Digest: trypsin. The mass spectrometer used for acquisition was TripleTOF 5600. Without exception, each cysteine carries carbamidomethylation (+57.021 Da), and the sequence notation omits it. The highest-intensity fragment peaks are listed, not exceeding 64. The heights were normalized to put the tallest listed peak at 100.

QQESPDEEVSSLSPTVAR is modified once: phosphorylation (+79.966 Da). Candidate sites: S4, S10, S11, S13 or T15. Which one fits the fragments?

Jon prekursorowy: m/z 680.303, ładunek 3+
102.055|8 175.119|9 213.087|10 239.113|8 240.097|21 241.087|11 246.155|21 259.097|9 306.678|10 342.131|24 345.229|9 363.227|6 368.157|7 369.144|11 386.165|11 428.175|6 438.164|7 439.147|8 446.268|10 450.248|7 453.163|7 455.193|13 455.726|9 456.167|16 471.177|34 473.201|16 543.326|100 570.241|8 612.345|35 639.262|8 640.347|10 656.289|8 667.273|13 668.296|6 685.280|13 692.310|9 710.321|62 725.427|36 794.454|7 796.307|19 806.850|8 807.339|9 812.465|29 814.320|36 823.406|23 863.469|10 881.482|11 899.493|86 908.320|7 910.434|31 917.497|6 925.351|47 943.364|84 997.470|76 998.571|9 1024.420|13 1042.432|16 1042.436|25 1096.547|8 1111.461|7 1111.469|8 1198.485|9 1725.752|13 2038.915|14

Site assignment: S13 (QQESPDEEVSSLS[+79.9663]PTVAR). S13 fits y6 at 710.321 and y7 at 823.406; the alternative, S11, fails to. S13, not T15, is consistent with y4 at 446.268 and y5 at 543.326. Fits S13, not S10: y6 at 710.321, y7 at 823.406 and y8 at 910.434.

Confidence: very high, 99%
Peak annotations: 102.06 (imm. E); 175.12 (y1); 213.09 (PD internal); 239.11 (b2-H2O); 240.10 (b2-NH3); 246.16 (y2); 306.68 (y6-H3PO4²⁺); 342.13 (PDE internal); 345.23 (y3); 368.16 (b3-H2O); 369.14 (b3-NH3); 386.17 (b3); 446.27 (y4); 450.25 (y9-H3PO4²⁺); 455.19 (b4-H2O); 455.73 (y8²⁺); 456.17 (b4-NH3); 473.20 (b4); 543.33 (y5); 570.24 (b5); 612.35 (y6-H3PO4); 667.27 (b6-H2O); 685.28 (b6); 692.31 (y6-H2O); 710.32 (y6); 725.43 (y7-H3PO4); 796.31 (b7-H2O); 812.47 (y8-H3PO4); 814.32 (b7); 823.41 (y7); 899.49 (y9-H3PO4); 910.43 (y8); 925.35 (b8-H2O); 943.36 (b8); 997.47 (y9); 998.57 (y10-H3PO4); 1024.42 (b9-H2O); 1042.43 (b9); 1096.55 (y10); 1111.46 (b10-H2O); 1198.49 (b11-H2O)